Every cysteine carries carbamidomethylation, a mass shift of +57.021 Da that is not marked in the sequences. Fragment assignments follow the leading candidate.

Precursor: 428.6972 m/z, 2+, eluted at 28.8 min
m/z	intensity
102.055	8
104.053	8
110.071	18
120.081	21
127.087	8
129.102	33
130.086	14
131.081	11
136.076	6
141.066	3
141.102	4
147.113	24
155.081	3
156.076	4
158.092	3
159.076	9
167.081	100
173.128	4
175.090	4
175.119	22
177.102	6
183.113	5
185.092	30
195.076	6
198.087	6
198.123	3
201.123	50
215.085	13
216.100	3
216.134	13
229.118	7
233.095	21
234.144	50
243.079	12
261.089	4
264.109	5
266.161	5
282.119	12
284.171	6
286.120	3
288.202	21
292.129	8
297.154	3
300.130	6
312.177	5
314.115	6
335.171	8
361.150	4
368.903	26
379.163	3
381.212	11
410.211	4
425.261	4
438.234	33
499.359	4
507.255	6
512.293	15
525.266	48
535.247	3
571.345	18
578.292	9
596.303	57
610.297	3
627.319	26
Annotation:
y1 +K	147.113
y2 +S	234.144
y3 +F	381.212
y4 +G	438.234
y5 +S	525.266
y6 +A	596.303
b2 +EM	261.089
y1-H2O	129.102
y1-NH3	130.086
y2-H2O	216.134
y5-H2O	507.255
y6-H2O	578.292
b2-H2O	243.079
b3-H2O	314.115
a1	102.055
a2	233.095
internal SGF	292.129
internal SGFS	379.163
immonium M	104.053
immonium F	120.081
Top candidate: EMASGFSK
Estimated confidence: firm
Other possibilities: none in contention
Calculated mass: 855.3797 Da; Mass error: +0.2 ppm; Protein match: Membrane-bound acylglycerophosphatidylinositol O-acyltransferase MBOAT7 (MBOAT7, Q96N66); Precursor neutral mass: 855.380 Da

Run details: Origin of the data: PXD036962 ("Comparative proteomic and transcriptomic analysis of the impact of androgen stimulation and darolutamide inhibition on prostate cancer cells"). Sampled organism(s): Homo sapiens. Experimental condition: strain: VCaP; material: prostate cancer cell line. The sample was digested using trypsin. Fragmentation by HCD; spectra measured on Q Exactive Plus.